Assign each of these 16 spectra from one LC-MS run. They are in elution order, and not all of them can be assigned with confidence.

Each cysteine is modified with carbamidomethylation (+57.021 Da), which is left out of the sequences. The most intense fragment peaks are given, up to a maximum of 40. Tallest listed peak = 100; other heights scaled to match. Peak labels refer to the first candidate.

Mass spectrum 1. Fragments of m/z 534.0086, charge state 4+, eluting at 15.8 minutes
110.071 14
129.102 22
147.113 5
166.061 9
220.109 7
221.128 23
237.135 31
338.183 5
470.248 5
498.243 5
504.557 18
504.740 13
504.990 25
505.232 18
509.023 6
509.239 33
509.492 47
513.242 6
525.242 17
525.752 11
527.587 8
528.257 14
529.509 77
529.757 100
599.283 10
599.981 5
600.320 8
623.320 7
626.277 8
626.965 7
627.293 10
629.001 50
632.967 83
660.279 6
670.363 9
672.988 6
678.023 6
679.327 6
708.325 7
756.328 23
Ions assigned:
- 110.07: imm H
- 237.14: b(2)
- 338.18: b(3)
- 504.56: y(12)³⁺
- 509.24: y(17)⁴⁺
- 509.49: y(17)⁴⁺ 13C
- 529.51: prec-H2O⁴⁺
- 529.76: prec-NH3⁴⁺
- 599.28: y(15)³⁺
- 626.28: y(10)²⁺
- 632.97: y(16)³⁺
- 756.33: y(12)²⁺
Best hit: VHTGVKPYECSHCGKAFR [60%]

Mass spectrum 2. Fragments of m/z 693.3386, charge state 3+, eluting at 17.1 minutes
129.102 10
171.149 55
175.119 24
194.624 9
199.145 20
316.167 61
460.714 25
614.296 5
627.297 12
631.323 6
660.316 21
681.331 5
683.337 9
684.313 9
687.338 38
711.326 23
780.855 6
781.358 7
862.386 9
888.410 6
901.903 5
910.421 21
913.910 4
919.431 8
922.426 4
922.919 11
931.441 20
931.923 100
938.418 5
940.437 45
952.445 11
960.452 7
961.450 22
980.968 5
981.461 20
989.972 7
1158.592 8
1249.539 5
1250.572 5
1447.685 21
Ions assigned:
- 171.15: a(2)
- 175.12: y(1)
- 194.62: y(3)²⁺
- 199.15: b(2)
- 316.17: y(5)²⁺
- 460.71: y(8)²⁺
- 614.30: y(5)-NH3
- 627.30: y(16)³⁺
- 631.32: y(5)
- 660.32: y(17)³⁺
- 687.34: prec-H2O³⁺
- 711.33: y(12)²⁺
- 780.86: y(13)-NH3²⁺
- 781.36: y(13)-NH3²⁺ 13C
- 888.41: y(15)-NH3²⁺
- 931.44: y(16)-H2O²⁺
- 931.92: y(16)-NH3²⁺
- 940.44: y(16)²⁺
- 952.45: b(17)²⁺
- 980.97: y(17)-H2O²⁺
- 981.46: y(17)-NH3²⁺
- 989.97: y(17)²⁺
- 1158.59: b(10)
- 1447.69: b(13)
Best hit: VVSSQRPFQESSDNEGRR [90%]

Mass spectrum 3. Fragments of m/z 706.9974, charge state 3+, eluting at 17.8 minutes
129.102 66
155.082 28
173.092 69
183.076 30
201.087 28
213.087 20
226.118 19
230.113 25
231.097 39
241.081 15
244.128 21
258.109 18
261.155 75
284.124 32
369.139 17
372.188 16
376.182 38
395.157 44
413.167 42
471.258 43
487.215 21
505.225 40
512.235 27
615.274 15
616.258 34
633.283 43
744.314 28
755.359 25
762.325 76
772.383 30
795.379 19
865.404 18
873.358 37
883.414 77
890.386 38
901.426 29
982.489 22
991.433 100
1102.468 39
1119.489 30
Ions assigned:
- 129.10: y(1)-H2O
- 173.09: a(2)
- 183.08: b(2)-H2O
- 201.09: b(2)
- 213.09: int(TE-H2O)
- 230.11: int(QT)
- 231.10: int(TE)
- 244.13: y(2)-NH3
- 258.11: int(QE)
- 261.16: y(2)
- 284.12: b(3)-H2O
- 372.19: int(KDQ)
- 376.18: y(3)
- 413.17: b(4)-H2O
- 471.26: int(VKDQ)
- 487.22: y(4)-H2O
- 505.23: y(4)
- 512.24: b(5)-H2O
- 615.27: y(5)-H2O
- 616.26: y(5)-NH3
- 633.28: y(5)
- 744.31: y(6)-H2O
- 755.36: b(7)-H2O
- 762.33: y(6)
- 795.38: y(13)²⁺
- 873.36: y(7)-NH3
- 883.41: b(8)-H2O
- 890.39: y(7)
- 901.43: b(8)
- 982.49: b(9)-H2O
- 991.43: y(8)
- 1102.47: y(9)-NH3
- 1119.49: y(9)
Best hit: EATEVKDQVQTQEQEDNK [99%]

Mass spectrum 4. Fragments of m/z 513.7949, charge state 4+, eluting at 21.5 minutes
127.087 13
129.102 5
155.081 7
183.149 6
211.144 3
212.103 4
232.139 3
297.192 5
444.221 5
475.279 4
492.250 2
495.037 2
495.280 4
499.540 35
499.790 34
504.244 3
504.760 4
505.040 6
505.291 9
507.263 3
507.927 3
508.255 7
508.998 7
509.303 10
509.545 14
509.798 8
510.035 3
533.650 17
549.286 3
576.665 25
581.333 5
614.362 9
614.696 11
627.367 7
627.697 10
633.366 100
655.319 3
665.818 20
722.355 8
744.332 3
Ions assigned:
- 127.09: a(2)
- 155.08: b(2)
- 212.10: b(3)
- 475.28: y(17)⁴⁺
- 499.54: y(18)⁴⁺
- 499.79: y(18)⁴⁺ 13C
- 533.65: y(14)³⁺
- 576.67: y(15)³⁺
- 614.36: y(16)³⁺
- 614.70: y(16)³⁺ 13C
- 633.37: y(17)³⁺
Best hit: GPGLEPARGTLQPRPRPPR [60%]

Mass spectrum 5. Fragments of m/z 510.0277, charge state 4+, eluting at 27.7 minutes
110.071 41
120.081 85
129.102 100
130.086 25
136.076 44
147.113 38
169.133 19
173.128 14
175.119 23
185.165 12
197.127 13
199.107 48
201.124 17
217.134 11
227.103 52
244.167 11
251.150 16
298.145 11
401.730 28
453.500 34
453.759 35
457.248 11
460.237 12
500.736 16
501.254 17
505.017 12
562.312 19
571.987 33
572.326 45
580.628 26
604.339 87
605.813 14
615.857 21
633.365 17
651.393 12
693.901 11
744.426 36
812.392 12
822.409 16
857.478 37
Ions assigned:
- 110.07: imm H
- 175.12: y(1)
- 199.11: a(2)
- 227.10: b(2)
- 571.99: y(16)³⁺
- 572.33: y(16)³⁺ 13C
- 604.34: y(17)³⁺
- 615.86: y(11)²⁺
- 693.90: y(13)²⁺
- 744.43: y(14)²⁺
- 857.48: y(16)²⁺
Best hit: PEPPETGVSHIRPGPPITR [90%]

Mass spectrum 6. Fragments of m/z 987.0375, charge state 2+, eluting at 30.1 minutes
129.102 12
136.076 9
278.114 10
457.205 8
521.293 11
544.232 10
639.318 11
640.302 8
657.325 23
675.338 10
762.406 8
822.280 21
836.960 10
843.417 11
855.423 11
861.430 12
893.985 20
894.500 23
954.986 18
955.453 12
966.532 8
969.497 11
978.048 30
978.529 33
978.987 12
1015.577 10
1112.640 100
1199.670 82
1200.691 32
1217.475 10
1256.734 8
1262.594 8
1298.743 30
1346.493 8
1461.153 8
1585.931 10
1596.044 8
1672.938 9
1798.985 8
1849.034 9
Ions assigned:
- 129.10: y(1)-H2O
- 457.21: b(5)-H2O
- 521.29: y(5)
- 544.23: b(6)-H2O
- 657.33: b(7)-H2O
- 675.34: b(7)
- 836.96: y(16)²⁺
- 843.42: b(9)-H2O
- 861.43: b(9)
- 893.99: y(17)²⁺
- 978.53: prec-NH3²⁺
- 1015.58: y(9)
- 1112.64: y(10)
- 1199.67: y(11)
- 1298.74: y(12)
- 1672.94: y(16)
Best hit: SVNSSSLVSPPQRISSTVK [90%]

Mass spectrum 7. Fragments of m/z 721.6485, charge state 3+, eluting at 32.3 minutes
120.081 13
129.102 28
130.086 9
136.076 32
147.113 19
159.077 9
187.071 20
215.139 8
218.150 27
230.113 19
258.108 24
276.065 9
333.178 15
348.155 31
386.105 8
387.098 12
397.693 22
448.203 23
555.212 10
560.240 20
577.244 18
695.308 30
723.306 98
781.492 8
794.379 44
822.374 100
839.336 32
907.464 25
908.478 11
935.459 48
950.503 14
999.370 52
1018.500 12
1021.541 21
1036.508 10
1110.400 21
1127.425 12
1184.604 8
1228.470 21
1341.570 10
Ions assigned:
- 120.08: imm F
- 129.10: y(1)-H2O
- 130.09: y(1)-NH3
- 136.08: imm Y
- 147.11: y(1)
- 159.08: int(DA-CO)
- 187.07: int(DA)
- 215.14: int(LT)
- 218.15: y(2)
- 230.11: int(TQ)
- 276.07: int(CD)
- 333.18: y(3)
- 448.20: y(4)
- 555.21: y(9)-H2O²⁺
- 560.24: b(5)
- 577.24: y(5)
- 695.31: a(6)
- 723.31: b(6)
- 794.38: a(7)
- 822.37: b(7)
- 839.34: y(7)
- 907.46: a(8)
- 935.46: b(8)
- 999.37: y(8)
- 1018.50: b(9)-H2O
- 1036.51: b(9)
- 1110.40: y(9)-NH3
- 1127.43: y(9)
- 1228.47: y(10)
- 1341.57: y(11)
Best hit: SSRDNYVLTQCDFEDDAK [99%]

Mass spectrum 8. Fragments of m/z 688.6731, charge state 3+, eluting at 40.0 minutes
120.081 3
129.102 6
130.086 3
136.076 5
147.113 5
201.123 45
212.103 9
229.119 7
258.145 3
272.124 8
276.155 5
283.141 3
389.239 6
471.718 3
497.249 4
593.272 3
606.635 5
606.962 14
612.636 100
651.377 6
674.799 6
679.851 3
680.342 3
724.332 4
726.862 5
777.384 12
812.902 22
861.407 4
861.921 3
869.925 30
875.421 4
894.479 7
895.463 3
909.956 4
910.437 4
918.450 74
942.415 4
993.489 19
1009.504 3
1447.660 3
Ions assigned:
- 129.10: y(1)-H2O
- 130.09: y(1)-NH3
- 136.08: imm Y
- 147.11: y(1)
- 201.12: a(2)
- 212.10: int(PN)
- 229.12: b(2)
- 258.15: y(2)-H2O
- 276.16: y(2)
- 283.14: int(PNA)
- 389.24: y(3)
- 612.64: y(16)³⁺
- 651.38: y(5)
- 726.86: y(12)²⁺
- 777.38: y(13)²⁺
- 812.90: y(14)²⁺
- 861.41: y(15)-NH3²⁺
- 869.93: y(15)²⁺
- 894.48: y(7)
- 918.45: y(16)²⁺
- 1009.50: y(8)
Best hit: DLPNATARESDGWYVLEK [99%]

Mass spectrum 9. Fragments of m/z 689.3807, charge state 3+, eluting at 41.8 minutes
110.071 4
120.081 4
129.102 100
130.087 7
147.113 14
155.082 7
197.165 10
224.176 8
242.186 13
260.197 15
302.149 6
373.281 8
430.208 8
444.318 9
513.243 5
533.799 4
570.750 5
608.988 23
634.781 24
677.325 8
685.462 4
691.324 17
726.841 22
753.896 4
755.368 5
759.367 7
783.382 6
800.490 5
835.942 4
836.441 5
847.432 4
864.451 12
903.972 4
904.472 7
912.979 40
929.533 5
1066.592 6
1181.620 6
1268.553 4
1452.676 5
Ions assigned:
- 110.07: imm H
- 120.08: imm F
- 129.10: y(1)-H2O
- 130.09: y(1)-NH3
- 147.11: y(1)
- 155.08: int(PG)
- 224.18: b(2)-H2O
- 242.19: b(2)
- 260.20: y(2)
- 302.15: int(PGF)
- 373.28: y(3)
- 430.21: int(PGFQ)
- 444.32: y(4)
- 533.80: y(9)²⁺
- 608.99: y(16)³⁺
- 685.46: y(6)
- 753.90: y(13)-NH3²⁺
- 755.37: b(13)²⁺
- 800.49: y(7)
- 835.94: y(14)²⁺
- 836.44: y(14)²⁺ 13C
- 847.43: b(15)²⁺
- 864.45: y(15)²⁺
- 903.97: b(16)²⁺
- 904.47: y(16)-NH3²⁺
- 912.98: y(16)²⁺
- 929.53: y(8)
- 1066.59: y(9)
- 1181.62: y(10)
Best hit: KLPGFQTLDHEDQIALLK [99%]

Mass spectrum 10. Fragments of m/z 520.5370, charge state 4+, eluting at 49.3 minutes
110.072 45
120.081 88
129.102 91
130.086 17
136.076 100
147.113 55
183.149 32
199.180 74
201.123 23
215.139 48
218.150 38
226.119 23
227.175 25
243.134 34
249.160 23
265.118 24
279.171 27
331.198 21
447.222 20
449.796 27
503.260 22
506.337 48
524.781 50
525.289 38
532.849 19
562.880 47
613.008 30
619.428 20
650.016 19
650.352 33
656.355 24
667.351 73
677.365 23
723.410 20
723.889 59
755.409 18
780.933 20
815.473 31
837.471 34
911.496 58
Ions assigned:
- 110.07: imm H
- 120.08: imm F
- 129.10: y(1)-H2O
- 130.09: y(1)-NH3
- 136.08: imm Y
- 147.11: y(1)
- 201.12: y(2)-NH3
- 215.14: a(2)
- 218.15: y(2)
- 243.13: b(2)
- 524.78: y(9)²⁺
- 613.01: y(16)³⁺
- 755.41: y(6)
- 780.93: y(14)²⁺
- 837.47: y(15)²⁺
- 911.50: y(8)
Best hit: LEYLGKDVLHGVFNYLAK [90%]

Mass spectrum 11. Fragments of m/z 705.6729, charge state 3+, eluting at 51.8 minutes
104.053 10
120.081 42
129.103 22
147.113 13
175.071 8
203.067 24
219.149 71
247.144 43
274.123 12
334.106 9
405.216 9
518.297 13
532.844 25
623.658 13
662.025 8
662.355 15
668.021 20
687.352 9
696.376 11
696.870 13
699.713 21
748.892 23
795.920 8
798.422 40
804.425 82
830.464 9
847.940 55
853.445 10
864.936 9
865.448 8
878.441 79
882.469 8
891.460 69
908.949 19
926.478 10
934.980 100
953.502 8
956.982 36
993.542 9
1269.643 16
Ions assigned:
- 104.05: imm M
- 120.08: imm F
- 129.10: y(1)-H2O
- 147.11: y(1)
- 175.07: a(2)
- 203.07: b(2)
- 334.11: b(3)
- 795.92: y(13)-NH3²⁺
- 804.43: y(13)²⁺
- 847.94: y(14)²⁺
- 891.46: y(15)²⁺
- 956.98: y(16)²⁺
Best hit: SDMSSPFQDFVEQIQKTK [90%]

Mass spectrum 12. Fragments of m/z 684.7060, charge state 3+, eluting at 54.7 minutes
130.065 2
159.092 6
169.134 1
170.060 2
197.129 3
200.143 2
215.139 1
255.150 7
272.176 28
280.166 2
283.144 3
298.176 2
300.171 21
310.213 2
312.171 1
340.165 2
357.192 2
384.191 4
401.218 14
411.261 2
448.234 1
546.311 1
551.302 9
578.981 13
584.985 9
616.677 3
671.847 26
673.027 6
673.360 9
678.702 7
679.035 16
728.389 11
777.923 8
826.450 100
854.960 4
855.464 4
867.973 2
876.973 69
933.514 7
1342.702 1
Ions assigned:
- 159.09: imm W
- 169.13: int(PV-CO)
- 197.13: int(PV)
- 215.14: int(LT)
- 272.18: a(2)
- 280.17: int(TPV-H2O)
- 298.18: int(TPV)
- 300.17: b(2)
- 310.21: int(PVI)
- 401.22: b(3)
- 411.26: int(LTPV)
- 546.31: y(5)
- 551.30: y(15)³⁺
- 584.99: y(16)³⁺
- 671.85: y(12)²⁺
- 678.70: prec-H2O³⁺
- 679.04: prec-NH3³⁺
- 728.39: y(13)²⁺
- 777.92: y(14)²⁺
- 826.45: y(15)²⁺
- 867.97: y(16)-H2O²⁺
- 876.97: y(16)²⁺
- 933.51: y(17)²⁺
Best hit: WLTPVIPALWEAEAGRSR [90%]

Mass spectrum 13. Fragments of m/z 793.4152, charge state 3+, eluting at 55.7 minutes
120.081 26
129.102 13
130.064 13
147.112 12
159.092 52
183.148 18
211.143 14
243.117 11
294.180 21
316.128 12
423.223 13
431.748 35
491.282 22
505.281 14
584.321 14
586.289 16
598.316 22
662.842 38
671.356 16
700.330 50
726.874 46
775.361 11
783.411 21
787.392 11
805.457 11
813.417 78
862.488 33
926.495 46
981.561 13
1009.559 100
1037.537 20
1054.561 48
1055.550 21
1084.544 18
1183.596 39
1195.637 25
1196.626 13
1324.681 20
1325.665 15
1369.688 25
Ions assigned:
- 120.08: imm F
- 129.10: y(1)-H2O
- 147.11: y(1)
- 159.09: imm W
- 183.15: a(2)
- 211.14: b(2)
- 294.18: y(2)
- 316.13: int(WE)
- 423.22: y(3)
- 431.75: b(8)²⁺
- 505.28: b(9)²⁺
- 586.29: y(4)
- 598.32: b(10)²⁺
- 662.84: b(11)²⁺
- 700.33: y(5)
- 726.87: b(12)²⁺
- 783.41: b(13)²⁺
- 787.39: y(12)²⁺
- 805.46: b(7)
- 813.42: y(6)
- 862.49: b(8)
- 926.50: y(7)
- 981.56: a(9)
- 1009.56: b(9)
- 1037.54: y(8)-NH3
- 1054.56: y(8)
- 1084.54: y(17)²⁺
- 1183.60: y(9)
- 1195.64: b(10)
- 1324.68: b(11)
- 1369.69: y(10)
Best hit: PIIRPNNGFWEQLINYEFK [99%]

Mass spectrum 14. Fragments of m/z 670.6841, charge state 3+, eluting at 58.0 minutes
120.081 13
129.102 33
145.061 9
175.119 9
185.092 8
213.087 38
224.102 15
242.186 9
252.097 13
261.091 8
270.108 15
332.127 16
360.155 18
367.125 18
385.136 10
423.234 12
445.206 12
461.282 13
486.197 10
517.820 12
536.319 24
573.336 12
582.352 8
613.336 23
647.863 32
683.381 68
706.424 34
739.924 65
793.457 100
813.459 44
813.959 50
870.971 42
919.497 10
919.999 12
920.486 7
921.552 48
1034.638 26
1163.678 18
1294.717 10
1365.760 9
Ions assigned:
- 120.08: imm F
- 145.06: a(2)
- 175.12: y(1)
- 185.09: int(PD-CO)
- 213.09: int(PD)
- 242.19: int(LK)
- 252.10: b(3)-H2O
- 261.09: int(ME)
- 270.11: b(3)
- 332.13: int(AME)
- 360.16: int(PDF)
- 367.13: b(4)-H2O
- 385.14: b(4)
- 423.23: y(3)
- 461.28: y(8)²⁺
- 517.82: y(9)²⁺
- 536.32: y(4)
- 573.34: y(10)-H2O²⁺
- 613.34: y(16)³⁺
- 647.86: y(11)²⁺
- 683.38: y(12)²⁺
- 706.42: y(6)
- 739.92: y(13)²⁺
- 793.46: y(7)
- 813.46: y(14)²⁺
- 813.96: y(14)²⁺ 13C
- 870.97: y(15)²⁺
- 919.50: y(16)²⁺
- 920.00: y(16)²⁺ 13C
- 921.55: y(8)
- 1034.64: y(9)
- 1163.68: y(10)
- 1294.72: y(11)
- 1365.76: y(12)
Best hit: DGPDFLAMELKSGILTFR [99%]

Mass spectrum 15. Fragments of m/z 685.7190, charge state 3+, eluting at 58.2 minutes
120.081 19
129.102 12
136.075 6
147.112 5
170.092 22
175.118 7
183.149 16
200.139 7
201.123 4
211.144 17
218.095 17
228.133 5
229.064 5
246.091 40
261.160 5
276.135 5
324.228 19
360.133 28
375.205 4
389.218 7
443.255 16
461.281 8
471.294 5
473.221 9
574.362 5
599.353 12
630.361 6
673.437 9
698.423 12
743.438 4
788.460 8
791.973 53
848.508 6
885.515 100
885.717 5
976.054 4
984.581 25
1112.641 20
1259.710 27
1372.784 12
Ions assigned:
- 120.08: imm F
- 175.12: y(1)
- 183.15: int(LP-CO)
- 200.14: int(KA)
- 201.12: int(LS)
- 211.14: int(LP)
- 218.10: a(2)
- 228.13: int(NL)
- 229.06: b(2)-NH3
- 246.09: b(2)
- 261.16: int(LF)
- 276.14: int(FQ)
- 324.23: int(LPI)
- 360.13: b(3)
- 389.22: int(LFQ)
- 443.26: y(8)²⁺
- 461.28: y(4)
- 471.29: int(PILF)
- 473.22: b(4)
- 574.36: y(5)
- 599.35: int(PILFQ)
- 630.36: y(11)²⁺
- 673.44: y(6)
- 698.42: int(PILFQV)
- 743.44: y(13)²⁺
- 788.46: y(7)
- 791.97: y(14)²⁺
- 848.51: y(15)²⁺
- 885.52: y(8)
- 984.58: y(9)
- 1112.64: y(10)
- 1259.71: y(11)
- 1372.78: y(12)
Best hit: NMNLPILFQVPDVLSKAR [99%]

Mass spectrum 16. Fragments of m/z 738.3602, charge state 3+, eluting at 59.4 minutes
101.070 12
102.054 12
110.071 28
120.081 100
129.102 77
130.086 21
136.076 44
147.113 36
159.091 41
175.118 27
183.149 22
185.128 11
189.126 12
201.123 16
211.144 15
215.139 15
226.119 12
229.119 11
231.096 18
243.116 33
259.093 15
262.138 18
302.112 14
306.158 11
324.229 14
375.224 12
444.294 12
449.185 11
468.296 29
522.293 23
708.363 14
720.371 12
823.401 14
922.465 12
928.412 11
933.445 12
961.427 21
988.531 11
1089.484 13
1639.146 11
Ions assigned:
- 101.07: imm Q
- 102.05: a(1)
- 120.08: imm F
- 129.10: y(1)-H2O
- 130.09: y(1)-NH3
- 147.11: y(1)
- 159.09: imm W
- 185.13: int(LA)
- 201.12: int(LD-CO)
- 229.12: int(LD)
- 231.10: a(2)
- 259.09: b(2)
- 262.14: y(2)
- 302.11: int(DW)
- 375.22: y(3)
- 449.19: int(DWF)
- 522.29: y(4)
- 708.36: y(5)
- 823.40: y(6)
- 922.47: y(7)
- 961.43: b(8)-H2O
- 1089.48: b(9)-H2O
Best hit: EEFSCRGIQLAVDWFLDK [90%]

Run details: Conditions of this sample: run type: standard. The fragmentation method was HCD. These are synthetic peptides, not a digest.